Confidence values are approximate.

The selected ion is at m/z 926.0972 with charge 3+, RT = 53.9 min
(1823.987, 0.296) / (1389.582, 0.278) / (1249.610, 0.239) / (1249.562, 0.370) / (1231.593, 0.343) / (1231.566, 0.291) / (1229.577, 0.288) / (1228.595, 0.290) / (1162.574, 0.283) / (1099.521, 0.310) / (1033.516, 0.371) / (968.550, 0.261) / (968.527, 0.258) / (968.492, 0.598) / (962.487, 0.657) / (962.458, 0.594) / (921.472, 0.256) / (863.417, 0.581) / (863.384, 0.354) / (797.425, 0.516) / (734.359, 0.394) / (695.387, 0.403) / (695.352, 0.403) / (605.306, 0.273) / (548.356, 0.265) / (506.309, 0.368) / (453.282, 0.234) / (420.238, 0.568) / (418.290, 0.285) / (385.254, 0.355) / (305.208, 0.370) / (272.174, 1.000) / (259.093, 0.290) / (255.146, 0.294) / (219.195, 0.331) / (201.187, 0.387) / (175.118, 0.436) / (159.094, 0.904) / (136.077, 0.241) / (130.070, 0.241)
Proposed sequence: [iTRAQ8plex]-DGQEEVAESWLEMGNPWEIPR - confident, 99%
Modified residues: an iTRAQ 8-plex tag on the N-terminus
Molecular formula: C115[13C]7H182N31[15N]O40S
Peak identities: 272.17: y2, 159.09: W immonium, 962.49: b6, 968.49: y8, 863.42: b5, 420.24: b1, 797.43: y6, 175.12: y1, 734.36: b4, 1033.52: b7, 305.21: intact tag, 1249.56: b9, 385.25: y3, 1099.52: y9, 255.15: y2-NH3, 1231.57: b9-H2O, 259.09: internal EE, 1228.60: y10, 1162.57: b8, 605.31: b3

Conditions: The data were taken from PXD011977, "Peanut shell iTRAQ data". This sample is of Arachis hypogaea origin. The sample: run type: fraction series; material: shell; extract: high-pH reversed-phase peptide fraction; itraq channels: mixed treatment conditions. Protein cleavage by trypsin. The instrument was TripleTOF 5600.